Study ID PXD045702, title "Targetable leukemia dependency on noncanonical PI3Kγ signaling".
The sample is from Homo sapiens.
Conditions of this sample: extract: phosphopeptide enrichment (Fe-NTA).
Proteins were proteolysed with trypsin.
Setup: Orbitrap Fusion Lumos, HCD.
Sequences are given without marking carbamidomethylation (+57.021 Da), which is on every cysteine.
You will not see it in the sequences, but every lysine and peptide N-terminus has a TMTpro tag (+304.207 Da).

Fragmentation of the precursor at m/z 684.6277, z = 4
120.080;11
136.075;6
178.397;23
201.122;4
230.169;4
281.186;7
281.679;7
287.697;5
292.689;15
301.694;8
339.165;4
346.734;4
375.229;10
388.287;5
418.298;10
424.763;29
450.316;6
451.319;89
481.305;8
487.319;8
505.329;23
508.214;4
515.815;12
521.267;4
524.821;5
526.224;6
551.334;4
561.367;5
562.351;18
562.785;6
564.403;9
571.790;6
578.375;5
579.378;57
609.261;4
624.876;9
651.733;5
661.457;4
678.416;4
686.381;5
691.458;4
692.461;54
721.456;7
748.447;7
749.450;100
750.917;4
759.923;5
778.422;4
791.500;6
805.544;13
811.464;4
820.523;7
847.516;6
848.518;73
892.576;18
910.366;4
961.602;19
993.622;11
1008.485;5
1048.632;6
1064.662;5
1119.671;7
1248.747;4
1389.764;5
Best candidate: LSPFVLSAGSGS[Phospho]PSATSILQK (low); alternatively LSPFVLSAGS[Phospho]GSPSATSILQK (very low)
Protein match: Synergin gamma (SYNRG, Q9UMZ2) | Protein positions: 908-928
Peak labels, assuming the first:
ion	m/z
F immonium	120.080
int LS	201.122
y2-NH3²⁺	281.679
y3²⁺	346.734
b1	418.298
y1	451.319
b2-H2O	487.319
b2	505.329
y2-H2O	561.367
y2-NH3	562.351
y2	579.378
y9²⁺	624.876
y3	692.461
a4	721.456
b4	749.450
y13-H3PO4²⁺	759.923
y4	805.544
a5	820.523
b5	848.518
y5	892.576
b6	961.602
y6	993.622
b7	1048.632
y7	1064.662
b8	1119.671
y9	1248.747
b12-H3PO4	1389.764